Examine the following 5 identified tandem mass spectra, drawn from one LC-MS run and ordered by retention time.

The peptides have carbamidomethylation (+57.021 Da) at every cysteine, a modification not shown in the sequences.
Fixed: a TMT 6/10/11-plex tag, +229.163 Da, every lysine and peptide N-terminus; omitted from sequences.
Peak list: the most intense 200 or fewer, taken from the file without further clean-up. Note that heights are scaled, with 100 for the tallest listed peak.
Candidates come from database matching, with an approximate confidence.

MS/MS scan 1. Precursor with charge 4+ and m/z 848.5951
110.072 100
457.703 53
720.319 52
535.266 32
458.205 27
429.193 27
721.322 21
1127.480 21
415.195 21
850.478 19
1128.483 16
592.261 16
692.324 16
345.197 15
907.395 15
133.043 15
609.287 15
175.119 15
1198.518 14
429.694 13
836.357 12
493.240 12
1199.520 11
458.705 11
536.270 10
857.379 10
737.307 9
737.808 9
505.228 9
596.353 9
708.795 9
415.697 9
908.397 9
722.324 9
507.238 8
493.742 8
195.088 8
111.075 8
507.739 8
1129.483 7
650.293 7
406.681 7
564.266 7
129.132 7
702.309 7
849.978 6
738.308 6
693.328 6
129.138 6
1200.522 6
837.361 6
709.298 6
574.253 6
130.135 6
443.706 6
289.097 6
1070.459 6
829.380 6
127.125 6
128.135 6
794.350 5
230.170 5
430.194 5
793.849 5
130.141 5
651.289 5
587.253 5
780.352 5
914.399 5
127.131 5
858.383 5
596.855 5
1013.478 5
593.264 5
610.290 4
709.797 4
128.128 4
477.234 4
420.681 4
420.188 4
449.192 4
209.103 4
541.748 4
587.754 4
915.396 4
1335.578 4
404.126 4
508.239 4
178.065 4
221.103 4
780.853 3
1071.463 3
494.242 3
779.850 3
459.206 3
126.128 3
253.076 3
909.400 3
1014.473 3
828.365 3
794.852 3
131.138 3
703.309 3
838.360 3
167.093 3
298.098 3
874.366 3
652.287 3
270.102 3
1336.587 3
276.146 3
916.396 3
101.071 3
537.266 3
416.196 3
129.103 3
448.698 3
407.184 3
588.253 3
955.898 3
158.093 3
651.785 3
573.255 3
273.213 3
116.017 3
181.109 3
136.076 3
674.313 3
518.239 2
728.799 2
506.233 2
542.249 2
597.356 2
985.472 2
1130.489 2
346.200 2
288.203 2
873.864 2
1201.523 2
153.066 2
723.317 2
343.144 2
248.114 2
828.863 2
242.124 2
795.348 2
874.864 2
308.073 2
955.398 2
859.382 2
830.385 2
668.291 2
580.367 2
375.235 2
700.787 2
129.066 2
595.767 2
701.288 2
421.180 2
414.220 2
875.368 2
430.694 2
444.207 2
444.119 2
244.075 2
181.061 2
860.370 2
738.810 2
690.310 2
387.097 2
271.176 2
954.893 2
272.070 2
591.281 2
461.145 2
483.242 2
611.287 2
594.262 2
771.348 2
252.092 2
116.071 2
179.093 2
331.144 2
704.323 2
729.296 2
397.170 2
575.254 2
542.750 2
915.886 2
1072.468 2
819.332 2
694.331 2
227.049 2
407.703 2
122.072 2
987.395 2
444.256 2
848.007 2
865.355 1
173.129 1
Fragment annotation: 175.119 y1 | 288.203 y2 | 375.235 y3 | 535.266 y4 | 650.293 y5 | 836.357 y7 | 907.395 y8 | 1070.459 y9 | 1127.480 y10 | 1198.518 y11 | 1335.578 y12 | 668.291 y12²⁺ | 345.197 b1 | 505.228 b2 | 592.261 b3 | 720.319 b4 | 857.379 b5 | 429.193 b5²⁺ | 914.399 b6 | 457.703 b6²⁺ | 1013.478 b7 | 507.238 b7²⁺ | 587.253 b8²⁺ | 708.795 b10²⁺ | 737.307 b11²⁺ | 793.849 b12²⁺ | 873.864 b13²⁺ | 158.093 y1-NH3 | 271.176 y2-NH3 | 518.239 y4-NH3 | 819.332 y7-NH3 | 574.253 b3-H2O | 702.309 b4-H2O | 420.188 b5-H2O²⁺ | 420.681 b5-NH3²⁺ | 448.698 b6-H2O²⁺ | 449.192 b6-NH3²⁺ | 728.799 b11-NH3²⁺ | 865.355 b13-NH3²⁺ | 477.234 a2 | 564.266 a3 | 692.324 a4 | 829.380 a5 | 985.472 a7 | 129.066 AG internal | 167.093 HG-CO internal | 181.109 HA-CO internal | 195.088 HG internal | 209.103 HA internal | 270.102 CH-CO internal | 289.097 CQ internal | 298.098 CH internal | 308.073 CM[Oxidation] internal | 331.144 GLC internal | 404.126 CQD internal | 461.145 CQDG internal | 101.071 imm. Q | 110.072 imm. H | 133.043 imm. C(cam) | 136.076 imm. Y | 230.170 tag ion | 126.128 tag reporter | 127.125 tag reporter | 127.131 tag reporter | 128.128 tag reporter | 128.135 tag reporter | 129.132 tag reporter | 129.138 tag reporter | 130.135 tag reporter | 130.141 tag reporter | 131.138 tag reporter | 111.075 imm. H M+1 | 346.200 b1 M+1 | 421.180 b5-NH3²⁺ M+1 | 429.694 b5²⁺ M+1 | 430.194 b5²⁺ M+2 | 430.694 b5²⁺ M+3 | 458.205 b6²⁺ M+1 | 458.705 b6²⁺ M+2 | 459.206 b6²⁺ M+3 | 506.233 b2 M+1 | 507.739 b7²⁺ M+1 | 508.239 b7²⁺ M+2 | 536.270 y4 M+1 | 575.254 b3-H2O M+1 | 587.754 b8²⁺ M+1 | 588.253 b8²⁺ M+2 | 593.264 b3 M+1 | 594.262 b3 M+2 | 693.328 a4 M+1 | 694.331 a4 M+2 | 703.309 b4-H2O M+1 | 709.298 b10²⁺ M+1 | 709.797 b10²⁺ M+2 | 721.322 b4 M+1 | 722.324 b4 M+2 | 729.296 b11-NH3²⁺ M+1 | 737.808 b11²⁺ M+1 | 738.308 b11²⁺ M+2 | 738.810 b11²⁺ M+3 | 794.350 b12²⁺ M+1 | 794.852 b12²⁺ M+2 | 795.348 b12²⁺ M+3 | 830.385 a5 M+1 | 837.361 y7 M+1 | 838.360 y7 M+2 | 858.383 b5 M+1 | 859.382 b5 M+2 | 874.366 b13²⁺ M+1 | 874.864 b13²⁺ M+2 | 875.368 b13²⁺ M+3 | 908.397 y8 M+1 | 909.400 y8 M+2 | 915.396 b6 M+1 | 916.396 b6 M+2 | 1014.473 b7 M+1 | 1071.463 y9 M+1 | 1072.468 y9 M+2 | 1128.483 y10 M+1 | 1129.483 y10 M+2 | 1130.489 y10 M+3 | 1199.520 y11 M+1 | 1200.522 y11 M+2 | 1201.523 y11 M+3 | 1336.587 y12 M+1
Best match: DCSQHGVCQDGLCM[Oxidation]CHAGYAGEDCSIR with an M+3 precursor (high)
Formula: C129[13C]4H207N42[15N]O49S6
Intensity explained: 78%
Bonds covered: 23 of 26
From protein: Tenascin XB (Tnxb, A0A5F8MPH8)

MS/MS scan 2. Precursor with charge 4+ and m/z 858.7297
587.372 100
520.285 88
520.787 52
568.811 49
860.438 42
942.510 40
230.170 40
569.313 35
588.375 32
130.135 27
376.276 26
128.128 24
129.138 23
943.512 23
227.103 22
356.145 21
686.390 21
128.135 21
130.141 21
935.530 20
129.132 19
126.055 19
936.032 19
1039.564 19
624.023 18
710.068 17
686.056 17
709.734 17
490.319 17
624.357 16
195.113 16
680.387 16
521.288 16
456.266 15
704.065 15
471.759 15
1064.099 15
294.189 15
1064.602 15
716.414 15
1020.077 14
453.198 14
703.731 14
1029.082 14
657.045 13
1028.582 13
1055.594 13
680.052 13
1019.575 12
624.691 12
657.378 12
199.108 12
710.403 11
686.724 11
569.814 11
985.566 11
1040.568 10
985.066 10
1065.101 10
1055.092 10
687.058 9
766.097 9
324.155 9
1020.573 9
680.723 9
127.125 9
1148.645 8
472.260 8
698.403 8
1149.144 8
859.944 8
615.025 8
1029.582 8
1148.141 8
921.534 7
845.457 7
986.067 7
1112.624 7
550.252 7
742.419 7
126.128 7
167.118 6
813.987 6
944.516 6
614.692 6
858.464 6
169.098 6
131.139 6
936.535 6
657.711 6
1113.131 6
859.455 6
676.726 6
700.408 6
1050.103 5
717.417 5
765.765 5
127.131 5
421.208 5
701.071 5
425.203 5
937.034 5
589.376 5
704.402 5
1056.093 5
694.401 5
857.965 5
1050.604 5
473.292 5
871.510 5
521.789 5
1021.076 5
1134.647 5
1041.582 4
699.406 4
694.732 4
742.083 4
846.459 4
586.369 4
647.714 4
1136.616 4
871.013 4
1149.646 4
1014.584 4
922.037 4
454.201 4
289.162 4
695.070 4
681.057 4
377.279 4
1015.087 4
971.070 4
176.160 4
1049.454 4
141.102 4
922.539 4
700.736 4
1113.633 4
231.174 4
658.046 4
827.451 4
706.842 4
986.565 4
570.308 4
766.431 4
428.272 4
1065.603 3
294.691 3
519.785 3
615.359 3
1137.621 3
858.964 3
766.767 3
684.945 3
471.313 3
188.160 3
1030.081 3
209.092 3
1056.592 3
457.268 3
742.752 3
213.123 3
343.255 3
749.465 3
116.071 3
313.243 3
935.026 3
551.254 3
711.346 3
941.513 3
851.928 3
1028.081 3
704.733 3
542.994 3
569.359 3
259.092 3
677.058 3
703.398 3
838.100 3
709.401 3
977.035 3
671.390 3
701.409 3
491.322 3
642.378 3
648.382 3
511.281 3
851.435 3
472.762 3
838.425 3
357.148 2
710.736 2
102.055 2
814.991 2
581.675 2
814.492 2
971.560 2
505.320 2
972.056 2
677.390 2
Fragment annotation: 376.276 y1 | 490.319 y2 | 587.372 y3 | 294.189 y3²⁺ | 716.414 y4 | 845.457 y5 | 942.510 y6 | 471.759 y6²⁺ | 1039.564 y7 | 520.285 y7²⁺ | 1136.616 y8 | 568.811 y8²⁺ | 456.266 b2 | 684.945 b6²⁺ | 749.465 b7²⁺ | 813.987 b8²⁺ | 542.994 b8³⁺ | 871.013 b9²⁺ | 935.530 b10²⁺ | 624.023 b10³⁺ | 985.066 b11²⁺ | 657.045 b11³⁺ | 1028.582 b12²⁺ | 686.056 b12³⁺ | 1064.099 b13²⁺ | 709.734 b13³⁺ | 1112.624 b14²⁺ | 742.083 b14³⁺ | 1148.141 b15²⁺ | 765.765 b15³⁺ | 473.292 y2-NH3 | 569.359 y3-H2O | 698.403 y4-H2O | 827.451 y5-H2O | 511.281 y7-H2O²⁺ | 1019.575 b12-H2O²⁺ | 1055.092 b13-H2O²⁺ | 428.272 a2 | 141.102 AP-CO internal | 167.118 PP-CO internal | 169.098 AP internal | 195.113 PP internal | 199.108 PT internal | 209.092 EP-H2O internal | 227.103 EP internal | 259.092 EE internal | 324.155 PPE internal | 356.145 PEE internal | 421.208 PPPE internal | 453.198 PPEE internal | 550.252 PPPEE internal | 102.055 imm. E | 230.170 tag ion | 126.128 tag reporter | 127.125 tag reporter | 127.131 tag reporter | 128.128 tag reporter | 128.135 tag reporter | 129.132 tag reporter | 129.138 tag reporter | 130.135 tag reporter | 130.141 tag reporter | 131.139 tag reporter | 231.174 tag ion M+1 | 294.691 y3²⁺ M+1 | 357.148 PEE internal M+1 | 377.279 y1 M+1 | 454.201 PPEE internal M+1 | 457.268 b2 M+1 | 472.260 y6²⁺ M+1 | 472.762 y6²⁺ M+2 | 491.322 y2 M+1 | 520.787 y7²⁺ M+1 | 521.288 y7²⁺ M+2 | 521.789 y7²⁺ M+3 | 551.254 PPPEE internal M+1 | 569.313 y8²⁺ M+1 | 569.814 y8²⁺ M+2 | 588.375 y3 M+1 | 589.376 y3 M+2 | 624.357 b10³⁺ M+1 | 624.691 b10³⁺ M+2 | 657.378 b11³⁺ M+1 | 657.711 b11³⁺ M+2 | 658.046 b11³⁺ M+3 | 686.390 b12³⁺ M+1 | 686.724 b12³⁺ M+2 | 687.058 b12³⁺ M+3 | 699.406 y4-H2O M+1 | 710.068 b13³⁺ M+1 | 710.403 b13³⁺ M+2 | 710.736 b13³⁺ M+3 | 717.417 y4 M+1 | 742.419 b14³⁺ M+1 | 742.752 b14³⁺ M+2 | 766.097 b15³⁺ M+1 | 766.431 b15³⁺ M+2 | 766.767 b15³⁺ M+3 | 814.492 b8²⁺ M+1 | 814.991 b8²⁺ M+2 | 846.459 y5 M+1 | 871.510 b9²⁺ M+1 | 936.032 b10²⁺ M+1 | 936.535 b10²⁺ M+2 | 937.034 b10²⁺ M+3 | 943.512 y6 M+1 | 944.516 y6 M+2 | 985.566 b11²⁺ M+1 | 986.067 b11²⁺ M+2 | 986.565 b11²⁺ M+3 | 1020.077 b12-H2O²⁺ M+1 | 1020.573 b12-H2O²⁺ M+2 | 1021.076 b12-H2O²⁺ M+3 | 1029.082 b12²⁺ M+1 | 1029.582 b12²⁺ M+2 | 1030.081 b12²⁺ M+3 | 1040.568 y7 M+1 | 1055.594 b13-H2O²⁺ M+1 | 1056.093 b13-H2O²⁺ M+2 | 1056.592 b13-H2O²⁺ M+3 | 1064.602 b13²⁺ M+1 | 1065.101 b13²⁺ M+2 | 1065.603 b13²⁺ M+3 | 1113.131 b14²⁺ M+1 | 1113.633 b14²⁺ M+2 | 1137.621 y8 M+1 | 1148.645 b15²⁺ M+1 | 1149.144 b15²⁺ M+2 | 1149.646 b15²⁺ M+3
Best match: PEPTKKEENEVSAPAPPPEEPNK with an M+1 precursor (high)
Formula: C141[13C]16H252N32[15N]4O48
Intensity explained: 81%
Bonds covered: 18 of 22
From protein: Myosin-binding protein C, slow-type (Mybpc1, Q6P6L5)

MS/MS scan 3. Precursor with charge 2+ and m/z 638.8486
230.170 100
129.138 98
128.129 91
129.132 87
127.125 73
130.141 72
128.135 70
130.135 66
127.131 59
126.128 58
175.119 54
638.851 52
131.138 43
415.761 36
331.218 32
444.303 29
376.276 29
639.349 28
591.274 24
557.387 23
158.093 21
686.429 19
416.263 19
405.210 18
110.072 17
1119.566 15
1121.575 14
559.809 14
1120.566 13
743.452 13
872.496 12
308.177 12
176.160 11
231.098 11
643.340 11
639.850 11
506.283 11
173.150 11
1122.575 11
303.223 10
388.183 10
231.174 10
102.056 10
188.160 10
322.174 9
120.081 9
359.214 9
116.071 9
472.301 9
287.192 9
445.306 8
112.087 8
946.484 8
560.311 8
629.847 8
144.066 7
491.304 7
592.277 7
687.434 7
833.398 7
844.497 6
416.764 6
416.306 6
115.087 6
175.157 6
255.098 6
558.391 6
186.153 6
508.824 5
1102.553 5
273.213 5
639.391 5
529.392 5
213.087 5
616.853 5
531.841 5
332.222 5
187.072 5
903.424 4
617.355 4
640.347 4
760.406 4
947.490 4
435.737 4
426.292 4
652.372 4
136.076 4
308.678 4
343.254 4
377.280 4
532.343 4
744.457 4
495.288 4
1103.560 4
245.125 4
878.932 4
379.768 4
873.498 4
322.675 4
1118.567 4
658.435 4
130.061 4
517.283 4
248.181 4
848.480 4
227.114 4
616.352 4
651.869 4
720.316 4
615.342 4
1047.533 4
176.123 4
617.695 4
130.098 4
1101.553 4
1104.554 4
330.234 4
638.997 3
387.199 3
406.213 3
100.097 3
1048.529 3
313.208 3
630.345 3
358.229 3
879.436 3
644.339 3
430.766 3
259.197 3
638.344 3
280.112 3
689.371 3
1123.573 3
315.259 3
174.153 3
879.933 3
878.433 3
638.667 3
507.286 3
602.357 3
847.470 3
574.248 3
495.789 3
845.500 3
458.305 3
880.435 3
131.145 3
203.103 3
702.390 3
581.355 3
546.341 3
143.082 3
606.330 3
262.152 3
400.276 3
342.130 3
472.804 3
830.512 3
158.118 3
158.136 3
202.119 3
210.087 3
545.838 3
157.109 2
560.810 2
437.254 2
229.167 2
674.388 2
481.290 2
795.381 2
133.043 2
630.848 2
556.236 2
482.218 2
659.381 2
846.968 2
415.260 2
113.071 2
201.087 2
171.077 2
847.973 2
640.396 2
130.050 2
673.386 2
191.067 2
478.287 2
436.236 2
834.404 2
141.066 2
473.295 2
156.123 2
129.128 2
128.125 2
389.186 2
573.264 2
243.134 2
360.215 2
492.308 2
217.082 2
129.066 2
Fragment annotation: 175.119 y1 | 262.152 y2 | 405.210 y3 | 591.274 y5 | 720.316 y6 | 833.398 y7 | 946.484 y8 | 331.218 b1 | 444.303 b2 | 557.387 b3 | 686.429 b4 | 743.452 b5 | 872.496 b6 | 157.109 y1-H2O | 158.093 y1-NH3 | 245.125 y2-NH3 | 387.199 y3-H2O | 388.183 y3-NH3 | 573.264 y5-H2O | 574.248 y5-NH3 | 426.292 b2-H2O | 303.223 a1 | 416.306 a2 | 529.392 a3 | 658.435 a4 | 844.497 a6 | 629.847 prec-H2O²⁺ | 638.851 prec²⁺ | 102.056 imm. E | 112.087 imm. R-NH3 | 230.170 tag ion | 126.128 tag reporter | 127.125 tag reporter | 127.131 tag reporter | 128.125 tag reporter | 128.129 tag reporter | 128.135 tag reporter | 129.128 tag reporter | 129.132 tag reporter | 129.138 tag reporter | 130.135 tag reporter | 130.141 tag reporter | 131.138 tag reporter | 131.145 tag reporter | 176.123 y1 M+1 | 231.174 tag ion M+1 | 332.222 b1 M+1 | 389.186 y3-NH3 M+1 | 406.213 y3 M+1 | 445.306 b2 M+1 | 558.391 b3 M+1 | 592.277 y5 M+1 | 630.345 prec-H2O²⁺ M+1 | 630.848 prec-H2O²⁺ M+2 | 639.349 prec²⁺ M+1 | 639.850 prec²⁺ M+2 | 640.347 prec²⁺ M+3 | 687.434 b4 M+1 | 744.457 b5 M+1 | 834.404 y7 M+1 | 845.500 a6 M+1 | 873.498 b6 M+1 | 947.490 y8 M+1
Best match: TLLEGEE[Methyl]SR (fairly high)
Formula: C51[13C]4H94N13[15N]O20
Intensity explained: 66%
Bonds covered: 8 of 8
From protein: Keratin, type II cytoskeletal 1 (KRT1, P04264)

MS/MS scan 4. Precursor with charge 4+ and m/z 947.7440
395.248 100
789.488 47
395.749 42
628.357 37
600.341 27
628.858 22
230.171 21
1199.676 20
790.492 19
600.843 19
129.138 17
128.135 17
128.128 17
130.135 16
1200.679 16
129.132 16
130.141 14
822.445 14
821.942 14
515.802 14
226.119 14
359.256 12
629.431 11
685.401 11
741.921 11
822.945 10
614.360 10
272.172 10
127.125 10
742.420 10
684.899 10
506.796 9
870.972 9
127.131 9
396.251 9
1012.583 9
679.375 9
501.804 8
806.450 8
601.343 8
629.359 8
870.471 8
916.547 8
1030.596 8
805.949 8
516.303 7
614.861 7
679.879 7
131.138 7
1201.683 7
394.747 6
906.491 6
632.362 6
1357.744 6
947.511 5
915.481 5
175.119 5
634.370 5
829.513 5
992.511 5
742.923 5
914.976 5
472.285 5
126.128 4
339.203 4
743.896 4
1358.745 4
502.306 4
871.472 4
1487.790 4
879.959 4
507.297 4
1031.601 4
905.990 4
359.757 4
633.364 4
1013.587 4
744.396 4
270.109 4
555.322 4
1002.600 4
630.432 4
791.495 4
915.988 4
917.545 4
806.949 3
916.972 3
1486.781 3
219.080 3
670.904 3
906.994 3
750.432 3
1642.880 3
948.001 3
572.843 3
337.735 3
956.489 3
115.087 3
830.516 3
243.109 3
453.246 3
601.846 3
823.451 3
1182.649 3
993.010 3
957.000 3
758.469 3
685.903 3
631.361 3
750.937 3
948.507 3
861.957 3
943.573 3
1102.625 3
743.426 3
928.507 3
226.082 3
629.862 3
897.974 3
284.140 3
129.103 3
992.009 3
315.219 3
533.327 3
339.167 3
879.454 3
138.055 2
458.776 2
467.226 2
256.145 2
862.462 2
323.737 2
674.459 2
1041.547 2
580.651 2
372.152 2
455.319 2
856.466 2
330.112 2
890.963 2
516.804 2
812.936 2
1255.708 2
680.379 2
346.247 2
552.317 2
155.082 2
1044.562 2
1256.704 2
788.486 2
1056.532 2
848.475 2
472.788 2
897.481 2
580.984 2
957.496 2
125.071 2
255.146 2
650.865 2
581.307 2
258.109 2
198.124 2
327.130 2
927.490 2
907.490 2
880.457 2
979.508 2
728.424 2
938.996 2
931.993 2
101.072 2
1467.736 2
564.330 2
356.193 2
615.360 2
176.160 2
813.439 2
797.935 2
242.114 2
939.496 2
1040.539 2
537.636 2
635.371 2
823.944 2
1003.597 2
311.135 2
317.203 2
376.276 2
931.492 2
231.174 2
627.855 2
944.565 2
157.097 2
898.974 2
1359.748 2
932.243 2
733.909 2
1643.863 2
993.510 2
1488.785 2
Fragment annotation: 175.119 y1 | 272.172 y2 | 629.431 y3 | 315.219 y3²⁺ | 758.469 y4 | 829.513 y5 | 916.547 y6 | 458.776 y6²⁺ | 1102.625 y7 | 1199.676 y8 | 600.341 y8²⁺ | 650.865 y9²⁺ | 1357.744 y10 | 679.375 y10²⁺ | 1486.781 y11 | 743.896 y11²⁺ | 1642.880 y13 | 821.942 y13²⁺ | 879.454 y14²⁺ | 914.976 y15²⁺ | 317.203 b1 | 674.459 b2 | 337.735 b2²⁺ | 789.488 b3 | 395.248 b3²⁺ | 472.285 b5²⁺ | 1030.596 b6 | 515.802 b6²⁺ | 564.330 b7²⁺ | 1255.708 b8 | 628.357 b8²⁺ | 684.899 b9²⁺ | 741.921 b10²⁺ | 805.949 b11²⁺ | 870.471 b12²⁺ | 905.990 b13²⁺ | 979.508 b14²⁺ | 255.146 y2-NH3 | 1182.649 y8-NH3 | 812.936 y13-H2O²⁺ | 1012.583 b6-H2O | 506.796 b6-H2O²⁺ | 555.322 b7-H2O²⁺ | 861.957 b12-NH3²⁺ | 897.481 b13-NH3²⁺ | 1002.600 a6 | 129.103 GV-CO internal | 155.082 PG internal | 157.097 GV internal | 198.124 PQ-CO internal | 219.080 AM[Oxidation] internal | 226.119 PQ internal | 242.114 PGS internal | 243.109 NQ internal | 256.145 PW-CO internal | 258.109 QE internal | 270.109 DPG internal | 284.140 PW internal | 339.167 PGSP internal | 339.203 PQL internal | 356.193 QLN internal | 372.152 NQE internal | 453.246 PQLN internal | 455.319 KP internal | 467.226 PGSPQ internal | 581.307 PQLNQ internal | 928.507 PWSAEK internal | 101.072 imm. Q | 230.171 tag ion | 126.128 tag reporter | 127.125 tag reporter | 127.131 tag reporter | 128.128 tag reporter | 128.135 tag reporter | 129.132 tag reporter | 129.138 tag reporter | 130.135 tag reporter | 130.141 tag reporter | 131.138 tag reporter | 231.174 tag ion M+1 | 395.749 b3²⁺ M+1 | 396.251 b3²⁺ M+2 | 472.788 b5²⁺ M+1 | 507.297 b6-H2O²⁺ M+1 | 516.303 b6²⁺ M+1 | 516.804 b6²⁺ M+2 | 600.843 y8²⁺ M+1 | 601.343 y8²⁺ M+2 | 601.846 y8²⁺ M+3 | 628.858 b8²⁺ M+1 | 629.359 b8²⁺ M+2 | 629.862 b8²⁺ M+3 | 630.432 y3 M+1 | 679.879 y10²⁺ M+1 | 680.379 y10²⁺ M+2 | 685.401 b9²⁺ M+1 | 685.903 b9²⁺ M+2 | 742.420 b10²⁺ M+1 | 742.923 b10²⁺ M+2 | 743.426 b10²⁺ M+3 | 744.396 y11²⁺ M+1 | 790.492 b3 M+1 | 791.495 b3 M+2 | 806.450 b11²⁺ M+1 | 806.949 b11²⁺ M+2 | 813.439 y13-H2O²⁺ M+1 | 822.445 y13²⁺ M+1 | 822.945 y13²⁺ M+2 | 823.451 y13²⁺ M+3 | 830.516 y5 M+1 | 862.462 b12-NH3²⁺ M+1 | 870.972 b12²⁺ M+1 | 871.472 b12²⁺ M+2 | 879.959 y14²⁺ M+1 | 880.457 y14²⁺ M+2 | 906.491 b13²⁺ M+1 | 906.994 b13²⁺ M+2 | 907.490 b13²⁺ M+3 | 915.481 y15²⁺ M+1 | 915.988 y15²⁺ M+2 | 917.545 y6 M+1 | 1003.597 a6 M+1 | 1013.587 b6-H2O M+1 | 1031.601 b6 M+1 | 1200.679 y8 M+1 | 1201.683 y8 M+2 | 1256.704 b8 M+1 | 1358.745 y10 M+1 | 1359.748 y10 M+2 | 1487.790 y11 M+1 | 1488.785 y11 M+2
Best match: SKDPGSPQLNQEAM[Oxidation]ADGVEGTPWSAEKPR with an M+2 precursor (high)
Formula: C154[13C]12H264N41[15N]3O54S
Intensity explained: 83%
Bonds covered: 26 of 28
From protein: CapZ-interacting protein (Rcsd1, Q3UZA1)

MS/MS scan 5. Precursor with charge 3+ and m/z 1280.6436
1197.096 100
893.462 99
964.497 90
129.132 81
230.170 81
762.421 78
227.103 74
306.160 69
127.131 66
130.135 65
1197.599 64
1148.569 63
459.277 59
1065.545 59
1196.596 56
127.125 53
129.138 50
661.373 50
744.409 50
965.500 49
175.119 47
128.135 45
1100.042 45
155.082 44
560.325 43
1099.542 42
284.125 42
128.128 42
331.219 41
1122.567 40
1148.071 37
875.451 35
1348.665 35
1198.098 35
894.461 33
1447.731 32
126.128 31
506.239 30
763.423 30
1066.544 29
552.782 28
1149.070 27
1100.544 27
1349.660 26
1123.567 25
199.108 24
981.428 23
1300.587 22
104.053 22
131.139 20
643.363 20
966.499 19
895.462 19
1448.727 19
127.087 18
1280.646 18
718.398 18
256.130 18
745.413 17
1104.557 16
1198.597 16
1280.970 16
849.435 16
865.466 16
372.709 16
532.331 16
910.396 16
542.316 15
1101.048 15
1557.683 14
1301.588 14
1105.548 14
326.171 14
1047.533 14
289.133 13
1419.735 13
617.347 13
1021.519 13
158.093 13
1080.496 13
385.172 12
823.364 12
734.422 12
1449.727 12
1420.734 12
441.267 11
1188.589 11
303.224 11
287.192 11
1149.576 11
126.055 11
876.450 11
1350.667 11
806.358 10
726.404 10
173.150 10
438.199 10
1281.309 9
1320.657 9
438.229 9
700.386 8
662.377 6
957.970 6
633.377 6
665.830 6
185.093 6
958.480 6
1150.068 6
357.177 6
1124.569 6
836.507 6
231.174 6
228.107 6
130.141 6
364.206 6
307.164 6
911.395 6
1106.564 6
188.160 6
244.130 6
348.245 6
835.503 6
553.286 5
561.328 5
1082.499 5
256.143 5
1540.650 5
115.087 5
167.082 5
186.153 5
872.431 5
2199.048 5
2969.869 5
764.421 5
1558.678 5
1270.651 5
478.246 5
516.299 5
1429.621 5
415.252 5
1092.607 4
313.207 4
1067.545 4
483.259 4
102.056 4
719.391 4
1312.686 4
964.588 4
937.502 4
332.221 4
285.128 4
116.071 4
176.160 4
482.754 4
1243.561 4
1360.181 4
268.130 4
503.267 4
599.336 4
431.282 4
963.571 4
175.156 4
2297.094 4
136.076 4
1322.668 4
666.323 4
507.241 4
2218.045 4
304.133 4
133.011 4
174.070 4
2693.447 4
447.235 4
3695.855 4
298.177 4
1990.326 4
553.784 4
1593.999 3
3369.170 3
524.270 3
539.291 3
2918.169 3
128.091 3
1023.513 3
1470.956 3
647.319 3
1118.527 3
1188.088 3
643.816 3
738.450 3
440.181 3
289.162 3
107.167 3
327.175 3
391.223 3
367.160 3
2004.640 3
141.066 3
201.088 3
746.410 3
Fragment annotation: 175.119 y1 | 306.160 y2 | 506.239 y4 | 823.364 y7 | 910.396 y8 | 981.428 y9 | 1080.496 y10 | 1243.561 y11 | 1300.587 y12 | 1429.621 y13 | 1557.683 y14 | 957.970 y15²⁺ | 1099.542 y17²⁺ | 1148.071 y18²⁺ | 1196.596 y19²⁺ | 331.219 b1 | 459.277 b2 | 560.325 b3 | 661.373 b4 | 762.421 b5 | 893.462 b6 | 964.497 b7 | 1065.545 b8 | 1122.567 b9 | 1348.665 b11 | 1447.731 b12 | 158.093 y1-NH3 | 289.133 y2-NH3 | 1540.650 y14-NH3 | 1188.088 y19-NH3²⁺ | 441.267 b2-H2O | 542.316 b3-H2O | 643.363 b4-H2O | 744.409 b5-H2O | 875.451 b6-H2O | 1047.533 b8-H2O | 1104.557 b9-H2O | 303.224 a1 | 431.282 a2 | 532.331 a3 | 633.377 a4 | 734.422 a5 | 865.466 a6 | 1419.735 a12 | 127.087 GP-CO internal | 155.082 GP internal | 199.108 PE-CO internal | 201.088 EA internal | 227.103 PE internal | 256.130 TGP internal | 284.125 GPE internal | 304.133 TMA internal | 326.171 PEV internal | 385.172 TGPE internal | 478.246 PPPW internal | 738.450 PPWK internal | 835.503 PPPWK internal | 102.056 imm. E | 104.053 imm. M | 136.076 imm. Y | 230.170 tag ion | 126.128 tag reporter | 127.125 tag reporter | 127.131 tag reporter | 128.128 tag reporter | 128.135 tag reporter | 129.132 tag reporter | 129.138 tag reporter | 130.135 tag reporter | 130.141 tag reporter | 131.139 tag reporter | 128.091 GP-CO internal M+1 | 228.107 PE internal M+1 | 231.174 tag ion M+1 | 285.128 GPE internal M+1 | 307.164 y2 M+1 | 327.175 PEV internal M+1 | 332.221 b1 M+1 | 507.241 y4 M+1 | 561.328 b3 M+1 | 662.377 b4 M+1 | 745.413 b5-H2O M+1 | 746.410 b5-H2O M+2 | 763.423 b5 M+1 | 764.421 b5 M+2 | 836.507 PPPWK internal M+1 | 876.450 b6-H2O M+1 | 894.461 b6 M+1 | 895.462 b6 M+2 | 911.395 y8 M+1 | 958.480 y15²⁺ M+1 | 965.500 b7 M+1 | 966.499 b7 M+2 | 1066.544 b8 M+1 | 1067.545 b8 M+2 | 1100.042 y17²⁺ M+1 | 1100.544 y17²⁺ M+2 | 1101.048 y17²⁺ M+3 | 1123.567 b9 M+1 | 1124.569 b9 M+2 | 1148.569 y18²⁺ M+1 | 1149.070 y18²⁺ M+2 | 1149.576 y18²⁺ M+3 | 1188.589 y19-NH3²⁺ M+1 | 1197.096 y19²⁺ M+1 | 1197.599 y19²⁺ M+2 | 1198.098 y19²⁺ M+3 | 1301.588 y12 M+1 | 1349.660 b11 M+1 | 1350.667 b11 M+2 | 1420.734 a12 M+1 | 1448.727 b12 M+1 | 1449.727 b12 M+2 | 1558.678 y14 M+1
Best match: TQTTTMATGPEVPPPWKQEGYVASSTEAEMR with an M+1 precursor (high)
Formula: C161[13C]8H266N40[15N]2O55S2
Intensity explained: 84%
Bonds covered: 25 of 30
From protein: Titin (Ttn, A2ASS6)

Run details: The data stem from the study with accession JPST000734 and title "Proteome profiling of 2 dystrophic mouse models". The sample derives from Mus musculus. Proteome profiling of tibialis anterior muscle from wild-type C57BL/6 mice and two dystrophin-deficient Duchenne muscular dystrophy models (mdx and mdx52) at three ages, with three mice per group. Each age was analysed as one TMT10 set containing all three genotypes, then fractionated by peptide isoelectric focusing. Recorded for this sample: strain: C57BL/6 background; material: tibialis anterior muscle; health: mixed: healthy and Duchenne muscular dystrophy models; time: 16 weeks of age; multiplexed genotypes: wild type, mdx, mdx52 (3 mice each); fraction: IEF fraction 49. The proteins had been digested by trypsin. MS2 spectra: HCD, acquired on Q Exactive.